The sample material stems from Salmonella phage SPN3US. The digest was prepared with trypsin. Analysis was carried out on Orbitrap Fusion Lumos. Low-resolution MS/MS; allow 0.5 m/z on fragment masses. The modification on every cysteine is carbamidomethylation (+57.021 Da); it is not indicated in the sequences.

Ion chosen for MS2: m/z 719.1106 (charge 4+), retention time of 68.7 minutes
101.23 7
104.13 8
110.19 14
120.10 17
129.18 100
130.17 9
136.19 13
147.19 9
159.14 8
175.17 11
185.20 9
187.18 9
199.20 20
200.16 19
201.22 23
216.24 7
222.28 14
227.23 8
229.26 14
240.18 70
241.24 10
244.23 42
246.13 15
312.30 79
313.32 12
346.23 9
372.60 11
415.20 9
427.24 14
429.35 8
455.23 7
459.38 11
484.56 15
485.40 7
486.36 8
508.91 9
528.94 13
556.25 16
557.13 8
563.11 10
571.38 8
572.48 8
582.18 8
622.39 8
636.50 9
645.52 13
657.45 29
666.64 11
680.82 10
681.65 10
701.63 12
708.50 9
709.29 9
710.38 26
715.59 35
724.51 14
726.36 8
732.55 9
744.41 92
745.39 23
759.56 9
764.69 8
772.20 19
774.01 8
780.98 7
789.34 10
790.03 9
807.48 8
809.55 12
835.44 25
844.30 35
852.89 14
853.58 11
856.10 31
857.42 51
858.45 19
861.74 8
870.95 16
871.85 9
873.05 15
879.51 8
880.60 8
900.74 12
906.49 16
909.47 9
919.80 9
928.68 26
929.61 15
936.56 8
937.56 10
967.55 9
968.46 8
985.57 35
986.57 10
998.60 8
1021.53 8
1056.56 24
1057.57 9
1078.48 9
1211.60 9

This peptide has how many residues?
The peptide has 25 residues.

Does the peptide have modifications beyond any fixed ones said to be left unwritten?
No, none.

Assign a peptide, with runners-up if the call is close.
EKPTFIYHFPASQASLAQISTEDHR
Posterior probability: 0.99

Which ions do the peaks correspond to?
- y1+, 175.17
- y2+, 312.30
- y3+, 427.24
- y4+, 556.25
- y5+, 657.45
- y6+, 744.41
- y7+, 857.42
- y7++, 429.35
- y8+, 985.57
- y9+, 1056.56
- y9++, 528.94
- y14++, 772.20
- y15++, 807.48
- y16++, 856.10
- b7+, 879.51
- b8++, 508.91
- b11++, 666.64
- b13++, 774.01
- b14++, 809.55
- b16++, 909.47
- y6-H2O+, 726.36
- y8-H2O+, 967.55
- b2-H2O+, 240.18
- b16-H2O++ or b24+++, 900.74
- Imm-H, 110.19
- Imm-F, 120.10
- Imm-Y, 136.19
- y6+ isotope, 745.39
- y7+ isotope, 858.45
- y8+ isotope, 986.57
- y9+ isotope, 1057.57